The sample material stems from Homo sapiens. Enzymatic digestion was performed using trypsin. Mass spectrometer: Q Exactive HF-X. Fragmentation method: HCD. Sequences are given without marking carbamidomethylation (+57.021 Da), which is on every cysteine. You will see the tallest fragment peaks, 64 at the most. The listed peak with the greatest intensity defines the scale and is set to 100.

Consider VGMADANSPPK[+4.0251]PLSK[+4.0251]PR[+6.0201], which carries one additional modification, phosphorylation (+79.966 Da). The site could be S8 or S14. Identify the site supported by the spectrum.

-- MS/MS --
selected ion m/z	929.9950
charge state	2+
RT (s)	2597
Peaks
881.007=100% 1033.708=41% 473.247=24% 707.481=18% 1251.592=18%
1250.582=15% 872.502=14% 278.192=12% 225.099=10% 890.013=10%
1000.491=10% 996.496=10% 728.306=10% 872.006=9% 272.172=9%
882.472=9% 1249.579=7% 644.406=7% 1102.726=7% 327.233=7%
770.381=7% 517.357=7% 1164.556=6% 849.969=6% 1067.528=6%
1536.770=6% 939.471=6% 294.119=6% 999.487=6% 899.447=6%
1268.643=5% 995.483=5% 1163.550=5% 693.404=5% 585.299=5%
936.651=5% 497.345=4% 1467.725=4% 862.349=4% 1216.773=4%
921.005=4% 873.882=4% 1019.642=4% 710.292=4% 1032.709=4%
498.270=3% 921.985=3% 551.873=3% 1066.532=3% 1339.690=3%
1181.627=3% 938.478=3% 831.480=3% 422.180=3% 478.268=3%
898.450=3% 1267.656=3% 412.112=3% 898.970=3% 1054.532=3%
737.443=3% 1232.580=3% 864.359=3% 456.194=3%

The site of modification is S8; the peptide is VGMADANS[+79.9663]PPK[+4.0251]PLSK[+4.0251]PR[+6.0201]. The ions y9++ at 517.357, y6+ at 707.481 and y9+ at 1033.708 fit S8 and not S14.

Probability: 99%
Peaks accounted for:
| m/z | ion |
|---|---|
| 278.192 | y2+ |
| 497.345 | y4+ |
| 707.481 | y6+ |
| 936.651 | y8+ |
| 1033.708 | y9+ |
| 517.357 | y9++ |
| 1102.726 | y10-H3PO4+ |
| 551.873 | y10-H3PO4++ |
| 1216.773 | y11-H3PO4+ |
| 644.406 | y12-H3PO4++ |
| 737.443 | y14-H3PO4++ |
| 831.480 | y16-H3PO4++ |
| 456.194 | b5-H2O+ |
| 728.306 | b8-H3PO4+ |
| 1054.532 | b11-H3PO4+ |
| 881.007 | prec-H3PO4++ |
| 327.233 | internal PPK[+4.0251] |